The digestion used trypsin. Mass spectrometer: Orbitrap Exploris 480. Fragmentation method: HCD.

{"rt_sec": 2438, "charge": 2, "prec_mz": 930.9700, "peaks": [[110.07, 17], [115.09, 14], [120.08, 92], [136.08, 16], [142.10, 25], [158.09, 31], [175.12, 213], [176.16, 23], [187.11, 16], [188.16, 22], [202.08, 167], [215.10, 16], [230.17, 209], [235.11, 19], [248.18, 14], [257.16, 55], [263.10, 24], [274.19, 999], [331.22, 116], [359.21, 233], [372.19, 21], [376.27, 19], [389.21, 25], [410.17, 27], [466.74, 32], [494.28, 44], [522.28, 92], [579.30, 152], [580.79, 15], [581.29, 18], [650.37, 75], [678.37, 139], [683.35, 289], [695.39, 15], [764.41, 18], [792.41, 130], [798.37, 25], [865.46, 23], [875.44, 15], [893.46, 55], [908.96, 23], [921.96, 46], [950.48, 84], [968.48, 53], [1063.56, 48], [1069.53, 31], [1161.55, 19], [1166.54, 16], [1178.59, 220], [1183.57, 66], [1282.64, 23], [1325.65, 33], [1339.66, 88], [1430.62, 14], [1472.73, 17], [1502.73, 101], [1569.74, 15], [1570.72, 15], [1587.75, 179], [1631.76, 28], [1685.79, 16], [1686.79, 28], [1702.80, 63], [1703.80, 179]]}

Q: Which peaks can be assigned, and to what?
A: [(120.08, "Imm-F"), (136.08, "Imm-Y"), (158.09, "y1-NH3"), (175.12, "y1"), (187.11, "internal-DV-CO"), (215.10, "internal-DV"), (230.17, "whole tag"), (235.11, "internal-DF-CO"), (257.16, "y2-NH3"), (263.10, "internal-DF"), (274.19, "y2"), (331.22, "a1"), (359.21, "b1"), (372.19, "y3-NH3"), (389.21, "y3"), (410.17, "internal-DFF"), (494.28, "a2"), (522.28, "b2"), (579.30, "b3"), (650.37, "a4"), (678.37, "b4"), (683.35, "y5"), (764.41, "a5"), (792.41, "b5"), (798.37, "y6"), (865.46, "a6"), (875.44, "b6-H2O"), (893.46, "b6"), (921.96, "precursor-H2O^2+"), (950.48, "b7"), (968.48, "y8"), (1063.56, "b8"), (1069.53, "y9"), (1166.54, "y10-NH3"), (1178.59, "b9"), (1183.57, "y10"), (1282.64, "y11"), (1325.65, "b10"), (1339.66, "y12"), (1472.73, "b11"), (1502.73, "y13"), (1569.74, "b12-H2O"), (1570.72, "b12-NH3"), (1587.75, "b12")]

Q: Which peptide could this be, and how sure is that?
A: [+229.1629]-EYGVNTGLDFFDVR (confidence 99%)

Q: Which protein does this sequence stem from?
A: 23S rRNA (Uracil(1939)-C(5))-methyltransferase RlmD (rlmD, A0A411DI34, Chryseobacterium indologenes), residues 195 to 208.